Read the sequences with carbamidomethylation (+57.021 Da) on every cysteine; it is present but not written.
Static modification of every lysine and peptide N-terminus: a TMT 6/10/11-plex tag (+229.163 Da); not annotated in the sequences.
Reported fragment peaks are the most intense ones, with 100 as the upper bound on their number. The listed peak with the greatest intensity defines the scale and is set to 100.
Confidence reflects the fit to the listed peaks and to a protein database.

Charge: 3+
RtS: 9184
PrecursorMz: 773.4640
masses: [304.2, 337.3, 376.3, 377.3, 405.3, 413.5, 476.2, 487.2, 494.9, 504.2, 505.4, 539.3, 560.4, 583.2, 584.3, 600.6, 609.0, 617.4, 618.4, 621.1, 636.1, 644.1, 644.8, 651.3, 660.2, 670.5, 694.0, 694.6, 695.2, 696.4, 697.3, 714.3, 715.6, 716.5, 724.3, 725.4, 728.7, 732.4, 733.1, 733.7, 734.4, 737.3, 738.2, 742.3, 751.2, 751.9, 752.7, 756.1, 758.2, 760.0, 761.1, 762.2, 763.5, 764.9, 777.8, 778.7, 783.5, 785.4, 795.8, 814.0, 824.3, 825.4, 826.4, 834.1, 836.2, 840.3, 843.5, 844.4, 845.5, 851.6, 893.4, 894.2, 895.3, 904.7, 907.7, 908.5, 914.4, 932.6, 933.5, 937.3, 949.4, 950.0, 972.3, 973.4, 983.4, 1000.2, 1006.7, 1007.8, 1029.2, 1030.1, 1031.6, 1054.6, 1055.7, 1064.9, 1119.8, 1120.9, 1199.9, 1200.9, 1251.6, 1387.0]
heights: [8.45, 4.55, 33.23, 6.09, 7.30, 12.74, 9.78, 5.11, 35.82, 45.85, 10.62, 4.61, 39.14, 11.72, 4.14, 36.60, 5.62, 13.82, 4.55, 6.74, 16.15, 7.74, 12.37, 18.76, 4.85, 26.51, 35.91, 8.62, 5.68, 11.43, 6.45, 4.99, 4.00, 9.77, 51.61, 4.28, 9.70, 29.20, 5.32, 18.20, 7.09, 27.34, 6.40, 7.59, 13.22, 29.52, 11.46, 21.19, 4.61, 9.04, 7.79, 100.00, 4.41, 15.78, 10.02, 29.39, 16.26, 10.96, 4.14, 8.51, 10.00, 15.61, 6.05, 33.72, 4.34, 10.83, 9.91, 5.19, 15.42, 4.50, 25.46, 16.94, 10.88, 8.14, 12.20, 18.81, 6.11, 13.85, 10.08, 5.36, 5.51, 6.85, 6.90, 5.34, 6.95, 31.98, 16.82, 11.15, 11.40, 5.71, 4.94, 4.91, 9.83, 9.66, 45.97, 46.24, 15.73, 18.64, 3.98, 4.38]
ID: VTQALTYLPAVSLDLQK [confident, 99%]
Molecular formula: C101[13C]8H182N22[15N]2O30 | Monoisotopic mass: 2317.3663 Da | Matched intensity: 31% | Bonds covered: 10 of 16 | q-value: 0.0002 | Observed mass: 2317.370 Da
Fragment annotation:
y1+ +K 376.3
y2+ +Q 504.2
y3+ +L 617.4
y4+ +D 732.4
y6+ +SL 932.6
y7+ +V 1031.6
y9+ +PA 1199.9
y9++ 600.6
b6+ 843.5
b7+ +Y 1006.7
b8+ +L 1119.8
b8++ 560.4
b9++ +P 609.0
b10++ +A 644.8
b11+ +V 1387.0
b11++ 694.0
b14++ +SLD 851.6
b16++ +LQ 972.3
y4-NH3+ 715.6
b12-H2O++ 728.7
y5+ or y13++ 845.5
y1+ M+1 377.3
y2+ M+1 505.4
y3+ M+1 618.4
b6+ M+1 844.4
y6+ M+1 933.5
b7+ M+1 1007.8

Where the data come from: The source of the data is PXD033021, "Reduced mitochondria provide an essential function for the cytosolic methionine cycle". The biological material was derived from Paratrimastix pyriformis. Sample conditions: material: cells; tmt channels: differential centrifugation subcellular fractions (LOPIT). The proteins underwent trypsin digestion. Instrument: Orbitrap Fusion (fragmentation by CID). Fragments were measured at unit resolution, so match them within 0.5 m/z.